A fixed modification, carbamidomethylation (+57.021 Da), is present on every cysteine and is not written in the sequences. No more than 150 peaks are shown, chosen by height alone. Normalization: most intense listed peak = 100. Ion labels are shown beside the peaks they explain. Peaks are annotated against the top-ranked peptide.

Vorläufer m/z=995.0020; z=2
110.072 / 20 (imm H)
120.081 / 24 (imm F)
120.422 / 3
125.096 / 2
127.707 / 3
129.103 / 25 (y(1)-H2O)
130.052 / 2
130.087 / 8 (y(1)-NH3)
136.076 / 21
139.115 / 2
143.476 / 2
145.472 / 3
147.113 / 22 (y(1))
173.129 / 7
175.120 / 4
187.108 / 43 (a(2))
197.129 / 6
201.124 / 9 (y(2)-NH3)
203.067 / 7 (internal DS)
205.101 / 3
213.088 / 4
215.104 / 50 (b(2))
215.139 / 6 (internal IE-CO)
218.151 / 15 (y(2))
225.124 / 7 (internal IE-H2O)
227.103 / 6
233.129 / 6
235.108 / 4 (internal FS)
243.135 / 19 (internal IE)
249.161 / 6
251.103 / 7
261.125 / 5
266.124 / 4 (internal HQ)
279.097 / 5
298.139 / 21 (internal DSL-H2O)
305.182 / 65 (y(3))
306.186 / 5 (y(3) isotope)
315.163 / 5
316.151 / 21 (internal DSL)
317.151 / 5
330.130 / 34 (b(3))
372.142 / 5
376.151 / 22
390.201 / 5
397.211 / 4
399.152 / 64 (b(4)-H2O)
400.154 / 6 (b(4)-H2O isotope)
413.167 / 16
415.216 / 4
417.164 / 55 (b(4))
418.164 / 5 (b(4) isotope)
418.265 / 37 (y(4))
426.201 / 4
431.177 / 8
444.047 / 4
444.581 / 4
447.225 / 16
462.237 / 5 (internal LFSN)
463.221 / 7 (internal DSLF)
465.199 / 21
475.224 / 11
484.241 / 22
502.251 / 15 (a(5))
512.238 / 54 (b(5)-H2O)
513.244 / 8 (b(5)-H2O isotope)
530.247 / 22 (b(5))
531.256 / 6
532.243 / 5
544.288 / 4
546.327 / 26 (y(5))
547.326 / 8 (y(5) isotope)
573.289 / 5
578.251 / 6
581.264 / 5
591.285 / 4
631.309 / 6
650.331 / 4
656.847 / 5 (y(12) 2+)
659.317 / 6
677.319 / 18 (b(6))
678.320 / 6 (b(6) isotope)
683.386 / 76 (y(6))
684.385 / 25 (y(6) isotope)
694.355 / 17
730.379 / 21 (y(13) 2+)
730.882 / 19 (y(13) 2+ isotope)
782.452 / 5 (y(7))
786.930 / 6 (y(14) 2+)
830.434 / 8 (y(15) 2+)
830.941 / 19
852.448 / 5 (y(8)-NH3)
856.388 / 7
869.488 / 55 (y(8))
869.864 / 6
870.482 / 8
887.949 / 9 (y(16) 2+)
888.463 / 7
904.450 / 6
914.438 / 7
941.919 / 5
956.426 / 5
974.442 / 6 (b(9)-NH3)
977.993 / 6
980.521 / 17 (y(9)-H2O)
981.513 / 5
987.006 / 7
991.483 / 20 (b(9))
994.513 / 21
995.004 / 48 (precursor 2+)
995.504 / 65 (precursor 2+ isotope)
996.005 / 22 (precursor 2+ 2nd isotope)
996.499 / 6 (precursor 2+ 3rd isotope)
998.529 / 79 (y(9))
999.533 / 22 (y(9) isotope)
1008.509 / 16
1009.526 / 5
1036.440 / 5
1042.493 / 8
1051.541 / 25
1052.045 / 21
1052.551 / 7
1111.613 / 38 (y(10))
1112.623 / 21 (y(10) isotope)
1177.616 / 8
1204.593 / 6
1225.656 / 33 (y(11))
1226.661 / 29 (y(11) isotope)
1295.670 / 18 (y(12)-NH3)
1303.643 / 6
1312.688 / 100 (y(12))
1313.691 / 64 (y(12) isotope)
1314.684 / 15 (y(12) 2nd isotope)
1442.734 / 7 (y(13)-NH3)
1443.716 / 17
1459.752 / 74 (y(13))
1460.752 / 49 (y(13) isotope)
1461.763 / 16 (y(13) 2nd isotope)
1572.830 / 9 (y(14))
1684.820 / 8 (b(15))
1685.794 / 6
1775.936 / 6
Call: DVDSLFSNIESVHQISAK, 0.99
Mods: none | Molecular formula: C86H137N23O31 | Calculated monoisotopic mass: 1987.9851 Da | Mass error: +2.2 ppm | Protein: Rho guanine nucleotide exchange factor 38 (ARHGEF38, Q9NXL2) | Position in protein: 133-150 | Organism: Homo sapiens | Observed mass: 1987.989 Da | Residues whose order the peaks leave open: D1-V2

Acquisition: The sample comes from Homo sapiens. Precursor fragmentation: HCD.